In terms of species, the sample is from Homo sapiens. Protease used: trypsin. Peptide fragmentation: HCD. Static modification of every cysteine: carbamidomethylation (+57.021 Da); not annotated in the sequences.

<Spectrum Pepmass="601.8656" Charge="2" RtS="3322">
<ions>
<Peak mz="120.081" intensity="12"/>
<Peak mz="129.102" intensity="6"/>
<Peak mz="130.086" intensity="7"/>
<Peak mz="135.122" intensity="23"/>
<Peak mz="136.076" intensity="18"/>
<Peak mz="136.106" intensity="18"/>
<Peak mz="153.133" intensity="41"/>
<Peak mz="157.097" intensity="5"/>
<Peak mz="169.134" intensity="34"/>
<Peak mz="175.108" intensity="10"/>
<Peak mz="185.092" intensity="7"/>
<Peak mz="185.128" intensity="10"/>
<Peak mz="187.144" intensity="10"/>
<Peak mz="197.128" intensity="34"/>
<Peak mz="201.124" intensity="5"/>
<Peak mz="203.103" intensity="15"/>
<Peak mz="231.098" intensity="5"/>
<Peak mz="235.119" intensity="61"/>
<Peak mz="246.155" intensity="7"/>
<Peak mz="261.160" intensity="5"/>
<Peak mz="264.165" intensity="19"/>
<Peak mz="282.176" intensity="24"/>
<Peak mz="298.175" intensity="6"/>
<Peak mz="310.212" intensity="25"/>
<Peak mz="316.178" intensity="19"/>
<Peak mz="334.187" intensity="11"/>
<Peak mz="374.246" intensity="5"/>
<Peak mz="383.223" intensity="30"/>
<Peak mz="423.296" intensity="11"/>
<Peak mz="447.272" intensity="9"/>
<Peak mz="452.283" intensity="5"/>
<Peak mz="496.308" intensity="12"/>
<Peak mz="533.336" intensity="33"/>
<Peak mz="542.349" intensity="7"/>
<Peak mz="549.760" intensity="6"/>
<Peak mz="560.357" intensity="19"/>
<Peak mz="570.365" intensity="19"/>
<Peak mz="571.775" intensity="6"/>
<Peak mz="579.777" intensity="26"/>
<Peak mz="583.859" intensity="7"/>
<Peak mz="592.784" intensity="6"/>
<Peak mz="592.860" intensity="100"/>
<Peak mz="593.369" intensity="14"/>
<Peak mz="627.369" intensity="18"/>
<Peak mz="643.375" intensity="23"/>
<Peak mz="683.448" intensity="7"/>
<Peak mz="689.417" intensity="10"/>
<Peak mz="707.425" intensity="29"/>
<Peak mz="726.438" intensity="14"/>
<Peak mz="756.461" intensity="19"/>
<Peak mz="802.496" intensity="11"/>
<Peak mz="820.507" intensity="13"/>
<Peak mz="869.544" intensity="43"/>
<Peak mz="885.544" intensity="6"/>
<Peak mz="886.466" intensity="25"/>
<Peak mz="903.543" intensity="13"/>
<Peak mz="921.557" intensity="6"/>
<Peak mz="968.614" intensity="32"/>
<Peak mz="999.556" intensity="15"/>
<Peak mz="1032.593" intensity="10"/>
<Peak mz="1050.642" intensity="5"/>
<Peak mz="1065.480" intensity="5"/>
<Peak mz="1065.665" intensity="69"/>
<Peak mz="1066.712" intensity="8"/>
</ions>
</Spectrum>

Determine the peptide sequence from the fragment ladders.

The neutral mass of the precursor (m/z 601.8656, 2+) is 1201.717 Da.

y ladder (C-terminus first), start = water + proton (19.018):
y1 153.133: +134.115 = K(+6.02)
y2 282.176: +129.043 = E
y3 383.223: +101.047 = T
y4 496.308: +113.085 = L/I
y5 643.375: +147.067 = F
y6 756.461: +113.086 = L/I
y7 869.544: +113.083 = L/I
y8 968.614: +99.070 = V
y9 1065.665: +97.051 = P
Going from the last y ion to the whole peptide (MH+): 137.06 = H

Take a proton (1.007) as the start and read the b series from the N-terminus:
b2 235.119: +234.112 = a gap that fits A + Y, or F + S, or H + P (order open)
b3 334.187: +99.068 = V
b4 447.272: +113.085 = L/I
b5 560.357: +113.085 = L/I
b6 707.425: +147.068 = F
b7 820.507: +113.082 = L/I
b8 921.557: +101.050 = T
From the last b ion to the whole peptide (MH+ - H2O): 263.16 = a gap of unknown composition

The matching peptide is HPVLIFITEK(+6.02); 1201.717 Da is its calculated mass. The steps do not tell L from I, so the letters chosen there are not shown by the ladders.

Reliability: 0.99
Marked peaks:
  120.081 imm(F)
  135.122 y1-18
  136.106 y1-17
  153.133 y1
  169.134 internal PV-28
  197.128 internal PV
  203.103 internal TE-28
  231.098 internal TE
  235.119 b2
  261.160 internal IF
  264.165 y2-18
  282.176 y2
  310.212 internal PVL
  316.178 b3-18
  334.187 b3
  374.246 internal LIF
  383.223 y3
  423.296 internal PVLI
  447.272 b4
  496.308 y4
  533.336 y9^2
  542.349 b5-18
  560.357 b5
  570.365 internal PVLIF
  592.860 prec-18^2
  593.369 prec-18^2+i
  643.375 y5
  683.448 internal PVLIFI
  689.417 b6-18
  707.425 b6
  756.461 y6
  802.496 b7-18
  820.507 b7
  869.544 y7
  903.543 b8-18
  921.557 b8
  968.614 y8
  1032.593 b9-18
  1065.665 y9